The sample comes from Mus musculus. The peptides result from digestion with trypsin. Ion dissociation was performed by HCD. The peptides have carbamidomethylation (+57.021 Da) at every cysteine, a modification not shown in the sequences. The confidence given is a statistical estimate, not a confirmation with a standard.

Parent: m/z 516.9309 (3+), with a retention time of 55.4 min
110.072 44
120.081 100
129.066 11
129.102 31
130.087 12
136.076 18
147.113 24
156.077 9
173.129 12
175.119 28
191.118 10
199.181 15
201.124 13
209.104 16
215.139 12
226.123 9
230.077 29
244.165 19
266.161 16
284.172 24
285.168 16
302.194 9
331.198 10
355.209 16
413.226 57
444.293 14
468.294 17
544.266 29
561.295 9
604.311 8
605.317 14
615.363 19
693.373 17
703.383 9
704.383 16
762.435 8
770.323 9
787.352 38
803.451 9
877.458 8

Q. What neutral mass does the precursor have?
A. Using (m/z − 1.00728) × 3, the mass is 1547.771 Da.

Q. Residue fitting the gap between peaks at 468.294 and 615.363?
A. Subtraction gives 147.069, which matches the residue mass of phenylalanine (F) (147.068).

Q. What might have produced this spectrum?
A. RQQMQDFFLAHK (very high)

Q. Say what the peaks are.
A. 110.072 imm(H); 120.081 imm(F); 129.102 y1-H2O; 130.087 y1-NH3; 147.113 y1; 209.104 internal AH; 266.161 y2-H2O; 284.172 y2; 285.168 b2; 355.209 y3; 413.226 b3; 468.294 y4; 544.266 b4; 615.363 y5; 762.435 y6; 770.323 b6-NH3; 787.352 b6; 877.458 y7

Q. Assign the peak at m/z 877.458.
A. Ion y7 is the peak at m/z 877.458: the last 7 residues (DFFLAHK), charge 1+.

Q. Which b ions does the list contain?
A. b2, b3, b4 and b6.

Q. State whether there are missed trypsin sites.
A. After R1; 1 in total.